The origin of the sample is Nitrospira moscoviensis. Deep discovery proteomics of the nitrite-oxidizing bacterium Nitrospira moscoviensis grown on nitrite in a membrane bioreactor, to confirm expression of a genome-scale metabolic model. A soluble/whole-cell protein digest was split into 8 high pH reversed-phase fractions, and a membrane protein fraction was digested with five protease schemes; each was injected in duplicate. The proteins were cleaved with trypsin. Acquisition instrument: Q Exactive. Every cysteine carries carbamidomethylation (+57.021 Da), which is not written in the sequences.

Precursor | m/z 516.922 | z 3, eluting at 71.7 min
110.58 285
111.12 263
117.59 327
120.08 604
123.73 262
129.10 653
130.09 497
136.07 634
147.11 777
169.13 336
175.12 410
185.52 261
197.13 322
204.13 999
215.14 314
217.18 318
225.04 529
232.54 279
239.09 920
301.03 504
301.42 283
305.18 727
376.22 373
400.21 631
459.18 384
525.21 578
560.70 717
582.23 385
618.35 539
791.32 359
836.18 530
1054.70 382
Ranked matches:
#1 NTQDIDMIELATGK, probability 90%
Modified residues: none
Molecular formula: C64H109N17O25S
Intensity explained: 32%
Backbone bonds with an ion: 6 of 13
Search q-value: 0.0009
Organism: Nitrospira moscoviensis
Precursor neutral mass: 1547.744 Da
Order not shown by the fragments: N1-D4, I5-I8, E9-L10
Ions assigned: y(1) (147.11), y(2) (204.13), y(3) (305.18), y(4) (376.22), y(6) (618.35), b(4) (459.18), y(1)-H2O (129.10), y(1)-NH3 (130.09)